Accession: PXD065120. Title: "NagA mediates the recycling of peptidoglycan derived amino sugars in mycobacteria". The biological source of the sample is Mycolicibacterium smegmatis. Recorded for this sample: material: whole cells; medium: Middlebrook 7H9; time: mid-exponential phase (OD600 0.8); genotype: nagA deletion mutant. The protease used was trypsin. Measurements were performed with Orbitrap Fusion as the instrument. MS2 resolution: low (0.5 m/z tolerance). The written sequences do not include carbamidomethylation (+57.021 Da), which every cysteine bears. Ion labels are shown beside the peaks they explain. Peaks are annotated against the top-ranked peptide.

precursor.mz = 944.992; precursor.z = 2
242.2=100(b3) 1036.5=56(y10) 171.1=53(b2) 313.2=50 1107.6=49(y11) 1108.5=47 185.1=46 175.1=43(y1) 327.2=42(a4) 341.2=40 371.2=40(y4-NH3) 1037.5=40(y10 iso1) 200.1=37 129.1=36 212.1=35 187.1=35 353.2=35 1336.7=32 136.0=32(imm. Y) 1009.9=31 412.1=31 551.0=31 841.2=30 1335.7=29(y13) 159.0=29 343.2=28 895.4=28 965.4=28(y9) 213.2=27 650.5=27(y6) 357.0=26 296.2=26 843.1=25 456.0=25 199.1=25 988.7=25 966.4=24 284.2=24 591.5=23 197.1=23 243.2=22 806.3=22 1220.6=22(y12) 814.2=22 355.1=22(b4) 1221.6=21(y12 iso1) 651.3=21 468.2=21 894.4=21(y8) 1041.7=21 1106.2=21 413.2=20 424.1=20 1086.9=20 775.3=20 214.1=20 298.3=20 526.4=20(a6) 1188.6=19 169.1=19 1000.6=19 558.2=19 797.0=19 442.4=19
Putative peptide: VAALQADLAAAEDVYAAAR
Estimated confidence: firm, 99%
Not ruled out: none
Calculated mass: 1887.9690 Da | Share of listed intensity explained: 34% | Protein: Nuclease (MSMEI_0363, I7G300) | Location: 621-639 | Organism: Mycolicibacterium smegmatis | Stretches of unproven order: V1-A2, Q5-A6, E12-D13, V14-A18